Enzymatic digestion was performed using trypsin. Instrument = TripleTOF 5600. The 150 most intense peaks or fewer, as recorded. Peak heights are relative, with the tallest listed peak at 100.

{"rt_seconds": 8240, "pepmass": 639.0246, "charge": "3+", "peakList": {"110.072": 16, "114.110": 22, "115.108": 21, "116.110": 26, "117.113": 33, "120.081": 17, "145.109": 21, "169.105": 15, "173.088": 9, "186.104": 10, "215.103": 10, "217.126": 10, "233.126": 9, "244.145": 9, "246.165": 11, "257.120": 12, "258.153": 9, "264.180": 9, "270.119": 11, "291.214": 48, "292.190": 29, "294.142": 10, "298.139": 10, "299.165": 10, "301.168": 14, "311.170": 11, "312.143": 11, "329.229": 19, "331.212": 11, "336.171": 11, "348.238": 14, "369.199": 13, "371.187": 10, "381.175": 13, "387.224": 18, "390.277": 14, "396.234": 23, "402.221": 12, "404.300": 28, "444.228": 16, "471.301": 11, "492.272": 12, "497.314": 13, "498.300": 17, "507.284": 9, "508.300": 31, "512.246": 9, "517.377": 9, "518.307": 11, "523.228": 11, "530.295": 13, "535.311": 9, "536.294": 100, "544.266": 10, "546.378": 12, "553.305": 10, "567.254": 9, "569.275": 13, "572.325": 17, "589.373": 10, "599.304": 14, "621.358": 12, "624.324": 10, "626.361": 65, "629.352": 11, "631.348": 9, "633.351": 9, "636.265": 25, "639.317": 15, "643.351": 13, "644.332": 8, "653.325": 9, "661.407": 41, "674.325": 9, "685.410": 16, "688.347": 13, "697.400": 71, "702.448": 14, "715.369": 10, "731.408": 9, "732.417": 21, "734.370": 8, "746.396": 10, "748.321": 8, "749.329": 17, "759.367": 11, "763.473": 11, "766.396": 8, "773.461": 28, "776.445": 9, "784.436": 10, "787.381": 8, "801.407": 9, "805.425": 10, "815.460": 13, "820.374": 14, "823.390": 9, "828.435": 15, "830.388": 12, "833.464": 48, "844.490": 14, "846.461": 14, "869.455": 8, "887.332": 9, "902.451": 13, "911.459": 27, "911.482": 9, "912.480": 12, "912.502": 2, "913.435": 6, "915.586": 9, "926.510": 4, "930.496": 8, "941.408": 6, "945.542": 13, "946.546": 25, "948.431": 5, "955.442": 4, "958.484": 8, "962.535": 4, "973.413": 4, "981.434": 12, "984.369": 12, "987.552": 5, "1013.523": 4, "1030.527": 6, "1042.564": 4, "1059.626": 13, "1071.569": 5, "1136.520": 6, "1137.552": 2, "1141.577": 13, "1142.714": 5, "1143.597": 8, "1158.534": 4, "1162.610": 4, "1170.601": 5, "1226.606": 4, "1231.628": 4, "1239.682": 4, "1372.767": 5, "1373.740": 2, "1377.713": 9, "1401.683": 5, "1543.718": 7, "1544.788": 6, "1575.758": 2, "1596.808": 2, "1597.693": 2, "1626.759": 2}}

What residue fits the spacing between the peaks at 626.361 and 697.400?
The gap comes to 71.039. The residue that fits is alanine (A), residue mass 71.037.

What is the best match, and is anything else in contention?
[iTRAQ4plex]-IAPAEAMTAAAANALLK[iTRAQ4plex], 0.99

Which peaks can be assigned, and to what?
291.214 y1, 404.300 y2, 517.377 y3, 702.448 y5, 915.586 y8, 553.305 y16^3, 329.229 b2, 497.314 b4, 626.361 b5, 697.400 b6, 828.435 b7, 1071.569 b10, 911.482 b8-H2O, 633.351 parent-NH3^3, 145.109 intact tag, 114.110 reporter, 115.108 reporter, 116.110 reporter, 117.113 reporter